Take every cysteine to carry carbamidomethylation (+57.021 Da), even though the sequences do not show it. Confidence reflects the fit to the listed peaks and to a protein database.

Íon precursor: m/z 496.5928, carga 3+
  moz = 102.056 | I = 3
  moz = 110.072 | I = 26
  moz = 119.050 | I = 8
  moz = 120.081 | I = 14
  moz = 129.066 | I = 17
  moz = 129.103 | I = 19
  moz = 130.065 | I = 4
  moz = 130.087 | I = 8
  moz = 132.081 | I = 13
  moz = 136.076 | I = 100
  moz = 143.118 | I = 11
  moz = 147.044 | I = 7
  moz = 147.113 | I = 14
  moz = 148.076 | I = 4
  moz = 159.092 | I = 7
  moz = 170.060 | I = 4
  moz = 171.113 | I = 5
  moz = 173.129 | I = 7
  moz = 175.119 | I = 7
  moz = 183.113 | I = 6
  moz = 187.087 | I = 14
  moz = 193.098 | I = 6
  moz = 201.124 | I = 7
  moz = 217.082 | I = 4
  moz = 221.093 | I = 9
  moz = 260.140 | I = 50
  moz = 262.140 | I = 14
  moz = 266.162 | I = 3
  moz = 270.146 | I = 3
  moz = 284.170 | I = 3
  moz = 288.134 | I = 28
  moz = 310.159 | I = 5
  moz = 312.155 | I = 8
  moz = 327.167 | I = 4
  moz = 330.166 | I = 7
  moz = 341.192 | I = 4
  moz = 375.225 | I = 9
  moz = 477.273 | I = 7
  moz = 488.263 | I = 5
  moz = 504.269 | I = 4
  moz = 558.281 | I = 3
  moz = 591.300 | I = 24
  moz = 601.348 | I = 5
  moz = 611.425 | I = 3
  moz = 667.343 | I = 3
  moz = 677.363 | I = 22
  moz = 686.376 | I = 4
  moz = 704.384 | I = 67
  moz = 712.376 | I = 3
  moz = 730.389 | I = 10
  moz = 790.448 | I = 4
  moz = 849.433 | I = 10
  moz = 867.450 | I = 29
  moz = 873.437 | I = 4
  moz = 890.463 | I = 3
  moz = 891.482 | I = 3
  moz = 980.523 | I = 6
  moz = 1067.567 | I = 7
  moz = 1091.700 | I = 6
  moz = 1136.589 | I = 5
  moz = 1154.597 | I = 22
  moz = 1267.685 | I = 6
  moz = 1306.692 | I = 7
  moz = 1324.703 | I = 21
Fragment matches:
ion	m/z
y1	147.11
y2	284.17
y3	341.19
y4	488.26
y5	601.35
y6	730.39
y7	867.45
y9	1067.57
y10	1154.60
y11	1267.69
y12	1324.70
b2	221.09
y1-18	129.10
y1-17	130.09
y2-18	266.16
y6-18	712.38
y7-18	849.43
y10-18	1136.59
y12-18	1306.69
a2	193.10
internal GL-28	143.12
internal GL	171.11
internal LS-28	173.13
internal LS-18	183.11
internal LS	201.12
imm E	102.06
imm H	110.07
imm F	120.08
imm Y	136.08
What it could be:
* YGLSSIHELFGHK, 0.99
Modified residues: none; Elemental formula: C69H102N18O19; Share of listed intensity explained: 50%; Bonds covered: 11 of 12; Protein match: phenylalanine--tRNA ligase (Tb11.01.5710, Q382C5); Position in protein: 470-482; Organism: Trypanosoma brucei

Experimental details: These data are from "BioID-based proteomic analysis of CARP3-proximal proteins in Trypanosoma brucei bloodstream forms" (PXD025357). The analysed material came from Trypanosoma brucei. Experimental condition: material: cells; time: bloodstream form. Digestion protease: trypsin. The instrument in this experiment was Q Exactive. The software merged each recognised isotope cluster into one peak at charge 1.